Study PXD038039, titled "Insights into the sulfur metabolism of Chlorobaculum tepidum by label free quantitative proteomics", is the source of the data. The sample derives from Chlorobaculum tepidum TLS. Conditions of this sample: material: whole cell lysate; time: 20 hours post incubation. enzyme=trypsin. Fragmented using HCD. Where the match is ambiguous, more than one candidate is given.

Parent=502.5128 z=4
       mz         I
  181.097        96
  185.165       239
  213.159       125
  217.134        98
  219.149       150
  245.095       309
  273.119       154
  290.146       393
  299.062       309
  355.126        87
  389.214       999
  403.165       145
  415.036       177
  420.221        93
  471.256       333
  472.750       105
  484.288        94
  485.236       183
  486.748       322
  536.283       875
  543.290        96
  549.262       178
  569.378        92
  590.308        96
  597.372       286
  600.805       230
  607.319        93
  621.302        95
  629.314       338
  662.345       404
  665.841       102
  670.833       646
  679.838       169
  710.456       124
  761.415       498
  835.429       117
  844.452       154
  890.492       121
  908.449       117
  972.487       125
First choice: VLQHEIDHLDGTLFVDR
Confidence: 0.99
Competing matches: none found
Mass error: -0.0 ppm
Matched intensity: 54%
Bonds covered: 11 of 16
Order not shown by the fragments: V1-L2, Q3-E5, I6-D7, D16-R17
Annotation: y3 = 389.214 | y4 = 536.283 | b12-18^2 = 670.833 | y2 = 290.146 | b11^2 = 629.314 | b8^2 = 486.748 | a2 = 185.165 | b10^2 = 600.805 | b12^2 = 679.838 | y2-17 = 273.119 | b2 = 213.159 | b8 = 972.487 | b16-17^2 = 908.449 | b7 = 835.429 | b9^2 = 543.290 | b5 = 607.319